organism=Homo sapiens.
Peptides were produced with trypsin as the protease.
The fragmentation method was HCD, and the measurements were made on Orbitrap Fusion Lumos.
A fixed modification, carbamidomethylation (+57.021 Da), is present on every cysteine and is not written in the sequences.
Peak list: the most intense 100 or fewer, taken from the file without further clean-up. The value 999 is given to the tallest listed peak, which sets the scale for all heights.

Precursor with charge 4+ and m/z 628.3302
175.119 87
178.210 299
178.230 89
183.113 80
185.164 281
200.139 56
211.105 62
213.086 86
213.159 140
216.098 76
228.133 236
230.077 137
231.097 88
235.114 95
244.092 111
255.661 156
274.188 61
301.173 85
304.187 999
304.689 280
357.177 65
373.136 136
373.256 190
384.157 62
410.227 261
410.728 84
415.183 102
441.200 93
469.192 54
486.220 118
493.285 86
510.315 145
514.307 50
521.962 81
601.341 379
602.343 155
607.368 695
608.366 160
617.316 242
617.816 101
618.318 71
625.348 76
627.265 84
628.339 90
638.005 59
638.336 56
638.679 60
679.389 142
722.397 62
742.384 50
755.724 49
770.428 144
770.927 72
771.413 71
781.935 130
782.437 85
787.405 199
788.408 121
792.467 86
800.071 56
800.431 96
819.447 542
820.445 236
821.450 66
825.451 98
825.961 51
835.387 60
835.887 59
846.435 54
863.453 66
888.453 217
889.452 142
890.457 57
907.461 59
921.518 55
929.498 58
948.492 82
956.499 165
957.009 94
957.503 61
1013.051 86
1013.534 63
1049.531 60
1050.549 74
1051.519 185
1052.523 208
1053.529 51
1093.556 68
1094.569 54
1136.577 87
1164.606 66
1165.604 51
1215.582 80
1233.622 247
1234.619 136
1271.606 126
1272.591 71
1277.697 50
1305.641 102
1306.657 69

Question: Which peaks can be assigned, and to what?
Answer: 175.119 is y1; 274.188 is y2; 373.256 is y3; 510.315 is y4; 255.661 is y4^2; 607.368 is y5; 304.187 is y5^2; 722.397 is y6; 819.447 is y7; 410.227 is y7^2; 948.492 is y8; 1049.531 is y9; 1136.577 is y10; 1233.622 is y11; 617.316 is y11^2; 742.384 is y13^2; 863.453 is y14^2; 956.499 is y16^2; 638.005 is y16^3; 1013.051 is y17^2; 228.133 is b2; 357.177 is b3; 486.220 is b4; 1164.606 is b9; 1277.697 is b10; 846.435 is b14^2; 493.285 is y4-NH3; 211.105 is b2-NH3; 469.192 is b4-NH3; 200.139 is a2; 213.086 is internal-PD; 216.098 is internal-NE-CO; 231.097 is internal-TE; 244.092 is internal-NE; 373.136 is internal-NEE; 415.183 is internal-PSTE; 627.265 is internal-PSTEPD; 304.689 is y5^2 isotope; 410.728 is y7^2 isotope; 608.366 is y5 isotope; 617.816 is y11^2 isotope; 618.318 is y11^2 2nd isotope; 638.336 is y16^3 isotope; 820.445 is y7 isotope; 821.450 is y7 2nd isotope; 957.009 is y16^2 isotope; 957.503 is y16^2 2nd isotope; 1165.604 is b9 isotope; 1234.619 is y11 isotope

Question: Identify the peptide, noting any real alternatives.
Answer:
* INEEISVK(+114.04)HLPSTEPDPHVVR 99%

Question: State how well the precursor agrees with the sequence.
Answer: Referenced to the computed m/z of 628.3304, the error is -0.3 ppm.

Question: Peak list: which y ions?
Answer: y1, y2, y3, y4, y5, y6, y7, y8, y9, y10, y11, y13, y14, y16 and y17.

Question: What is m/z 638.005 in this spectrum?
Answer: The annotation at m/z 638.005 is y16^3, which stands for the last 16 residues (SVKHLPSTEPDPHVVR), charge 3+.